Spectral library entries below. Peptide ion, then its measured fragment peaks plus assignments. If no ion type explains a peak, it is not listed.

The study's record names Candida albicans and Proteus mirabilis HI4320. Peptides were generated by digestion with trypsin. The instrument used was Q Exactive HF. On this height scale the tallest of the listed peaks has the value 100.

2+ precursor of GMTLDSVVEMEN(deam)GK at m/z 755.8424
129.102 | 78 = y1-H2O
130.086 | 19 = y1-NH3
147.112 | 50 = y1
161.075 | 58 = a2
187.144 | 100 = internal TL-CO
189.069 | 66 = b2
197.128 | 33 = internal TL-H2O
201.123 | 23 = internal LD-CO
204.134 | 85 = y2
215.139 | 46 = internal TL
229.118 | 25 = internal LD
261.089 | 18 = internal EM
272.106 | 71 = b3-H2O
290.117 | 78 = b3
301.151 | 24 = y3-H2O
302.136 | 29 = y3-NH3
319.161 | 69 = y3
330.168 | 22 = internal TLD
430.194 | 25 = y4-H2O
448.204 | 23 = y4
579.251 | 30 = y5
807.359 | 53 = y7
Reliability: confident

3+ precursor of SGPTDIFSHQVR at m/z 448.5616
120.081 | 100 = immonium F
127.087 | 9 = internal GP-CO
145.060 | 6 = b2
155.081 | 6 = internal GP
158.092 | 9 = y1-NH3
171.113 | 7 = internal PT-CO
175.119 | 33 = y1
189.087 | 3 = internal TD-CO
199.106 | 4 = internal PT
201.124 | 14 = internal DI-CO
217.081 | 9 = internal TD
225.098 | 4 = internal SH
229.118 | 7 = internal DI
266.124 | 4 = internal HQ
270.156 | 3 = y4^2+
274.187 | 7 = y2
296.122 | 4 = internal PTD-H2O
314.134 | 10 = internal PTD
353.154 | 3 = internal SHQ
402.245 | 15 = y3
539.304 | 13 = y4
626.336 | 24 = y5
773.403 | 25 = y6
Reliability: confident

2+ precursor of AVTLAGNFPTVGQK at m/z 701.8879
120.081 | 62 = immonium F
129.103 | 76 = y1-H2O
130.087 | 21 = y1-NH3
143.118 | 80 = a2
147.113 | 37 = y1
171.113 | 68 = b2
243.109 | 23 = internal AGN
254.151 | 81 = b3-H2O
272.159 | 58 = b3
286.176 | 15 = internal TLA
315.167 | 17 = y3-NH3
332.194 | 45 = y3
367.235 | 23 = b4-H2O
431.264 | 22 = y4
629.363 | 100 = y6
947.496 | 32 = y9
1018.532 | 35 = y10
Reliability: confident

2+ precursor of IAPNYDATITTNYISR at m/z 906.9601
136.076 | 32 = immonium Y
175.119 | 21 = y1
184.108 | 19 = internal PN-CO
212.103 | 100 = internal PN
278.115 | 18 = internal NY
375.167 | 21 = internal PNY
490.195 | 35 = internal PNYD
652.345 | 18 = y5
753.380 | 19 = y6
854.434 | 43 = y7
967.521 | 39 = y8
1068.560 | 51 = y9
1139.601 | 40 = y10
1254.609 | 18 = y11
Reliability: confident

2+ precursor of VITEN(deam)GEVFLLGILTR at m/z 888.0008
120.081 | 27 = immonium F
175.118 | 21 = y1
185.165 | 100 = a2
203.102 | 29 = internal TE-CO
213.086 | 15 = internal TE-H2O
213.159 | 63 = b2
215.140 | 18 = internal IT
231.097 | 22 = internal TE
276.165 | 13 = y2
296.195 | 22 = b3-H2O
302.098 | 25 = internal EN(deam)G
314.205 | 24 = b3
389.248 | 28 = y3
559.356 | 45 = y5
672.441 | 30 = y6
785.520 | 26 = y7
932.588 | 66 = y8
1031.660 | 27 = y9
1217.714 | 34 = y11
1332.737 | 38 = y12
1333.731 | 42 = y12 M+1
1562.840 | 14 = y14
1563.840 | 15 = y14 M+1
Reliability: confident